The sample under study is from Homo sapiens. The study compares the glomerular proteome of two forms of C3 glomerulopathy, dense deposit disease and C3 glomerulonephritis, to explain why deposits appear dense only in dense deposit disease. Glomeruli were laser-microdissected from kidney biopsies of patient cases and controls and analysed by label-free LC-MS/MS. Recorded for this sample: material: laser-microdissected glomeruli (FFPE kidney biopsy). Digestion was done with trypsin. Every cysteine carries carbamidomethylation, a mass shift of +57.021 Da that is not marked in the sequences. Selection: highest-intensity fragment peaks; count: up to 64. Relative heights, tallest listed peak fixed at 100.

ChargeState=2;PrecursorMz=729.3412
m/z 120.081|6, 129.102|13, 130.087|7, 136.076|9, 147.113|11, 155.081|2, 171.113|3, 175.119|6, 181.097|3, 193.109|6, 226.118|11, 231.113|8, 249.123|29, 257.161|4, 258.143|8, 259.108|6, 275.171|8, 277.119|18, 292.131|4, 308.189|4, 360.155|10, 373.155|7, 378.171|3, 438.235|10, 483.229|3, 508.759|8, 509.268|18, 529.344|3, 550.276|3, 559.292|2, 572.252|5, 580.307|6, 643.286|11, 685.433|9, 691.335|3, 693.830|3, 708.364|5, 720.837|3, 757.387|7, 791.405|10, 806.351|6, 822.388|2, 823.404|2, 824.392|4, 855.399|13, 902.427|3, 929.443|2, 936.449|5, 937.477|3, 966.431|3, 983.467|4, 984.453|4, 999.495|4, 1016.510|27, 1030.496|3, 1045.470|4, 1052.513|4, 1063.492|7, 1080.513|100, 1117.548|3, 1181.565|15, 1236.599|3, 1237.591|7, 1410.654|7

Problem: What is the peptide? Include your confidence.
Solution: EFTPQM[Oxidation]QAAYQK [almost certain]

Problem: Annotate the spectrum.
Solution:
120.081	imm(F)
129.102	y1-H2O
130.087	y1-NH3
136.076	imm(Y)
147.113	y1
226.118	internal PQ
249.123	a2
257.161	y2-H2O
258.143	y2-NH3
259.108	b2-H2O
275.171	y2
277.119	b2
292.131	internal YQ
360.155	b3-H2O
373.155	internal PQM[Oxidation]
378.171	b3
438.235	y3
509.268	y4
572.252	internal PQM[Oxidation]QA
580.307	y5
643.286	internal PQM[Oxidation]QAA
691.335	y6-NH3
708.364	y6
720.837	p-NH3(2+)
791.405	y7-CH4SO
855.399	y7
966.431	y8-NH3
983.467	y8
1016.510	y9-CH4SO
1063.492	y9-NH3
1080.513	y9
1181.565	y10

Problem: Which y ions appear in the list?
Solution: y1, y2, y3, y4, y5, y6, y7, y8, y9 and y10.

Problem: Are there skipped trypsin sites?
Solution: None present.